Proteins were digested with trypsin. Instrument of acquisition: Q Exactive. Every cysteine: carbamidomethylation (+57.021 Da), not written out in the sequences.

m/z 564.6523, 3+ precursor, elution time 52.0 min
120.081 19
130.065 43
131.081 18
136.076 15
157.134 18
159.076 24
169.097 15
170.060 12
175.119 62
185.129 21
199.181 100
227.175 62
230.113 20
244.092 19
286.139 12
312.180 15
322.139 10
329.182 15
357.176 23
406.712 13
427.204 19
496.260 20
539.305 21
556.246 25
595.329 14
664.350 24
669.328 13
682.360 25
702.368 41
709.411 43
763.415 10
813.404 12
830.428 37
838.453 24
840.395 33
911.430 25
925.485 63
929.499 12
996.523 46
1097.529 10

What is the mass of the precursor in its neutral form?
1690.935 Da, which is the difference m/z − 1.00728 multiplied by 3.

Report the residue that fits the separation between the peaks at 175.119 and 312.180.
Subtraction gives 137.061, which matches the residue mass of histidine (H) (137.059).

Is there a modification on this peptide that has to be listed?
Modifications to report: none.

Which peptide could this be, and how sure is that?
LLLAGDLASEGINLHR (0.99)

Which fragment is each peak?
175.119 y1; 312.180 y2; 539.305 y4; 709.411 y6; 838.453 y7; 925.485 y8; 996.523 y9; 227.175 b2; 199.181 a2; 131.081 internal AS-CO; 157.134 internal LA-CO; 159.076 internal AS; 185.129 internal LA; 244.092 internal AGD; 286.139 internal GDL; 357.176 internal LAGD